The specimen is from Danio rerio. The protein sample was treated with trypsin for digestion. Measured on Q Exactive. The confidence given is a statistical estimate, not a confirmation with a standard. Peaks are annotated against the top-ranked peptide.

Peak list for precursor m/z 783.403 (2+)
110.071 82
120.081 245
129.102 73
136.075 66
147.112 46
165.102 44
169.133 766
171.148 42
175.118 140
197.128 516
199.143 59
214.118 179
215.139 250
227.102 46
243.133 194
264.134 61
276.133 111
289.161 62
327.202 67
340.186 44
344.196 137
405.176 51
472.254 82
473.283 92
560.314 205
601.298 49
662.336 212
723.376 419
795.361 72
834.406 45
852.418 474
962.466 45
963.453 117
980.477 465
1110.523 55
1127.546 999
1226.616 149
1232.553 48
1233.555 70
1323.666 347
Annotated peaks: 1127.546 = y9, 169.133 = int. PV-CO, 197.128 = int. PV, 852.418 = y7, 980.477 = y8, 723.376 = y6, 1323.666 = y11, 215.139 = a2, 120.081 = Imm-F, 662.336 = y11^2+, 560.314 = y5, 243.133 = b2, 1226.616 = y10, 175.118 = y1, 344.196 = int. PVF, 963.453 = y8-NH3, 276.133 = int. FQ, 473.283 = y4, 472.254 = int. PVFQ, 136.075 = Imm-Y, 289.161 = y2, 1110.523 = y9-NH3, 405.176 = int. FQE, 601.298 = int. PVFQE, 227.102 = int. EP, 834.406 = y7-H2O, 962.466 = y8-H2O, 340.186 = b3
Match: LEPVFQEYSALNR
Reliability: confident
Mods: none
Molecular formula: C71H108N18O22
Monoisotopic mass: 1564.7886 Da
Backbone bonds with an ion: 10 of 12
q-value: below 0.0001
Source protein: Apolipoprotein A-Ia (apoa1a, O42363)
Position in protein: 139-151
Taxon: Danio rerio